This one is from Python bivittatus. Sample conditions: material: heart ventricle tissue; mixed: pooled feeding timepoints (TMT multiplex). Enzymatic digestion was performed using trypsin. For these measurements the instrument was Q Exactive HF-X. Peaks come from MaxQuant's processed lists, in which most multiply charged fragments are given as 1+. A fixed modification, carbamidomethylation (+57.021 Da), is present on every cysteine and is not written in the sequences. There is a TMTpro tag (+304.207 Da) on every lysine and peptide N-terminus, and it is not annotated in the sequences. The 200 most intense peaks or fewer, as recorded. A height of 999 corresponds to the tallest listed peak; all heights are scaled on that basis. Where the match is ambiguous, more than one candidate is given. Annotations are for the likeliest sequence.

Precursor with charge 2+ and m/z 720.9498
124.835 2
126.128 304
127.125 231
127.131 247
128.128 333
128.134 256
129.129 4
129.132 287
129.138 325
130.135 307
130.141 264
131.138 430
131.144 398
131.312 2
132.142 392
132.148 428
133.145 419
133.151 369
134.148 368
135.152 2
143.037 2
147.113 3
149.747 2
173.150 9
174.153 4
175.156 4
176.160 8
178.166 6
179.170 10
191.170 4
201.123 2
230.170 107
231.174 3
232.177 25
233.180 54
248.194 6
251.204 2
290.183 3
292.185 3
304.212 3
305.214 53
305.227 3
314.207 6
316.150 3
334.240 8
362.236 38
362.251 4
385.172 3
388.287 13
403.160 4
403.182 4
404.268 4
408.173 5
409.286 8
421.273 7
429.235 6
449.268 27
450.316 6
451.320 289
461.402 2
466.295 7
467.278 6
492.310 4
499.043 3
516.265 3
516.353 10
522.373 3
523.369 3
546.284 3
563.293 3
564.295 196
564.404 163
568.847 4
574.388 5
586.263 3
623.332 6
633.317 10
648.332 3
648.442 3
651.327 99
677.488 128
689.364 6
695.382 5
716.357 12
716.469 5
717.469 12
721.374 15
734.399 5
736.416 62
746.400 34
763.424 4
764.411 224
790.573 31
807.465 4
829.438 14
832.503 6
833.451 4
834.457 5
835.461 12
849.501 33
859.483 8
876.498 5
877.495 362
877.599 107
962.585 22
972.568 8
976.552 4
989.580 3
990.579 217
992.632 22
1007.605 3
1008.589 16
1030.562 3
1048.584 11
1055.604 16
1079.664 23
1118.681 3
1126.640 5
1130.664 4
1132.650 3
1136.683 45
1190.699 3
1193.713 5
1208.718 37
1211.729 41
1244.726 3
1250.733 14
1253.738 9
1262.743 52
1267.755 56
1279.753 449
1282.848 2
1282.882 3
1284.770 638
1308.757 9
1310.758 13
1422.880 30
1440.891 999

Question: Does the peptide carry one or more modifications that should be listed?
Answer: No modification to report.

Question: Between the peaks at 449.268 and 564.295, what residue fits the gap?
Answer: Delta = 115.027; match: aspartate (D) (residue mass 115.027).

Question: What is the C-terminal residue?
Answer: Lysine, K.

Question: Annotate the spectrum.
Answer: 451.32: y1 +K; 564.40: y2 +I; 677.49: y3 +L; 790.57: y4 +L; 877.60: y5 +S; 992.63: y6 +D; 1079.66: y7 +S; 362.24: b1 +G; 449.27: b2 +S; 564.30: b3 +D; 651.33: b4 +S; 764.41: b5 +L; 877.50: b6 +L; 990.58: b7 +I; 546.28: b3-H2O; 633.32: b4-H2O; 746.40: b5-H2O; 859.48: b6-H2O; 972.57: b7-H2O; 334.24: a1; 421.27: a2; 623.33: a4; 736.42: a5; 849.50: a6; 962.59: a7; 1440.89: prec; 201.12: SL internal; 314.21: SLL internal; 316.15: DSL internal; 403.18: SDSL internal; 429.24: DSLL internal; 305.21: whole tag; 126.13: tag reporter; 127.13: tag reporter; 127.13: tag reporter; 128.13: tag reporter; 128.13: tag reporter; 129.13: tag reporter; 129.13: tag reporter; 129.14: tag reporter; 130.14: tag reporter; 130.14: tag reporter; 131.14: tag reporter; 131.14: tag reporter; 132.14: tag reporter; 132.15: tag reporter; 133.15: tag reporter; 133.15: tag reporter; 134.15: tag reporter; 135.15: tag reporter

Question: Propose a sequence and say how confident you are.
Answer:
* GSDSLLIK (confidence 99%)

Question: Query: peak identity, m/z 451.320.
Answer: The ion y1 gives the peak at m/z 451.320; it corresponds to the last residue (K), charge 1+.

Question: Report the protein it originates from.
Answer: Prohibitin (PHB2, A0A9F2QA07), residues 290 to 297.

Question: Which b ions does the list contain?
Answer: b1, b2, b3, b4, b5, b6 and b7.

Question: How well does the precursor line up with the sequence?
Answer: m/z calculated: 720.9495. Resulting error: +0.4 ppm.